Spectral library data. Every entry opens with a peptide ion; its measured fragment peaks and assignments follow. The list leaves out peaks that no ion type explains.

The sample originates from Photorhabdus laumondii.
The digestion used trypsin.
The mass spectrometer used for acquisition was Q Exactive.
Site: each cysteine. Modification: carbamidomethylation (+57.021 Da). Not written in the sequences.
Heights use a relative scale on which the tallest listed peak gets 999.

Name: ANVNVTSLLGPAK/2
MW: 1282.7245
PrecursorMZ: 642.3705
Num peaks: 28
129.103 47 y1-H2O
147.113 70 y1
158.093 55 a2
169.061 170 b2-NH3
186.088 999 b2
186.123 118 int. NV-CO
214.119 204 int. NV
257.162 48 a3
268.129 36 b3-NH3
285.156 193 b3
313.188 32 int. VNV
315.203 155 y3
328.161 28 int. NVN
339.204 32 int. LGPA
372.224 390 y4
382.172 102 b4-NH3
399.199 122 b4
470.275 27 a5
481.241 68 b5-NH3
485.309 155 y5
498.268 97 b5
598.399 56 y6
685.425 205 y7
786.472 704 y8
885.541 270 y9
982.561 48 y10-NH3
999.584 519 y10
1098.652 145 y11
Chance of being right: 0.99

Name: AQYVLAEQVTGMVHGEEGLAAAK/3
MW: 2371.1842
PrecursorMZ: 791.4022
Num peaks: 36
183.077 308 b2-NH3
185.129 56 int. LA
200.103 999 b2
218.150 133 y2
235.144 182 int. YV-CO
258.108 55 int. EQ
263.139 142 int. YV
289.187 106 y3
329.147 115 int. AEQ
360.224 89 y4
363.167 624 b3
376.223 77 int. YVL
434.242 73 a4
442.229 64 int. LAEQ
462.235 167 b4
491.752 63 y10(2+)
575.321 51 b5
635.316 57 y13(2+)
659.373 48 y7
685.841 145 y14(2+)
735.375 112 y15(2+)
799.405 102 y16(2+)
845.436 262 y9
854.922 75 y17-H2O(2+)
863.926 191 y17(2+)
899.445 378 y18(2+)
955.987 396 y19(2+)
982.495 313 y10
1005.522 156 y20(2+)
1081.565 137 y11
1087.052 153 y21(2+)
1087.555 230 y21(2+) M+1
1212.602 57 y12
1269.626 184 y13
1370.676 319 y14
1469.745 96 y15
Chance of being right: 0.99

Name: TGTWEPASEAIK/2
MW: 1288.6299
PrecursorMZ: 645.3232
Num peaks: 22
129.103 65 y1-H2O
130.087 48 y1-NH3
131.082 37 a2
147.113 112 y1
159.076 132 b2
159.092 309 imm(W)
260.124 93 b3
260.142 43 int. TW-CO
260.197 51 y2
270.123 39 int. TW-H2O
288.137 127 int. TW
316.129 89 int. WE
331.235 62 y3
358.205 68 y7(2+)
428.192 87 b4-H2O
456.210 142 int. PASEA
569.294 82 int. PASEAI
618.347 44 y6
715.399 999 y7
826.432 113 y8-H2O
844.444 294 y8
1030.522 154 y9
Chance of being right: 0.99

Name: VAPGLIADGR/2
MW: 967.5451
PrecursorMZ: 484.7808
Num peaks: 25
70.066 648 imm(P)
72.082 202 imm(V)
86.097 113 imm(L/I)
127.087 51 int. PG-CO
143.118 240 a2
155.082 425 int. PG
171.113 145 b2
175.119 21 y1
232.141 397 y2
240.171 48 a3
268.166 299 b3
339.205 23 int. APGL
347.167 59 y3
381.251 76 int. PGLI
399.728 999 y8(2+)
418.205 317 y4
435.246 47 y9(2+)
438.274 14 b5
452.287 20 int. PGLIA
531.289 351 y5
567.315 58 int. PGLIAD
644.373 156 y6
701.395 453 y7
798.448 269 y8
869.478 18 y9
Chance of being right: 0.99

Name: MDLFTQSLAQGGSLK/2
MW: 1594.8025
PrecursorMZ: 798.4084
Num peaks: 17
120.081 374 imm(F)
129.103 119 y1-H2O
147.113 127 y1
229.118 116 int. DL
233.165 131 int. LF-CO
247.075 999 b2
261.160 113 int. LF
360.159 851 b3
461.274 351 y5
589.332 226 y6
660.368 530 y7
773.454 333 y8
860.484 799 y9
971.518 239 y10-NH3
988.542 411 y10
1089.591 896 y11
1236.660 336 y12
Chance of being right: 0.99

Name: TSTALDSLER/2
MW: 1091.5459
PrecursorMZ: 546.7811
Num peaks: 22
84.045 209 imm(E-H2O)
86.097 348 imm(L/I)
145.097 228 int. TA-CO
155.082 119 int. TA-H2O
161.092 586 a2
171.077 267 b2-H2O
173.092 258 int. TA
175.119 234 y1
189.087 483 b2
272.124 426 b3-H2O
290.135 76 b3
304.163 65 y2
343.162 217 b4-H2O
361.172 82 b4
417.251 57 y3
443.735 292 y8-H2O(2+)
504.278 559 y4
619.306 994 y5
732.389 999 y6
803.427 877 y7
904.475 718 y8
991.512 111 y9
Chance of being right: 0.99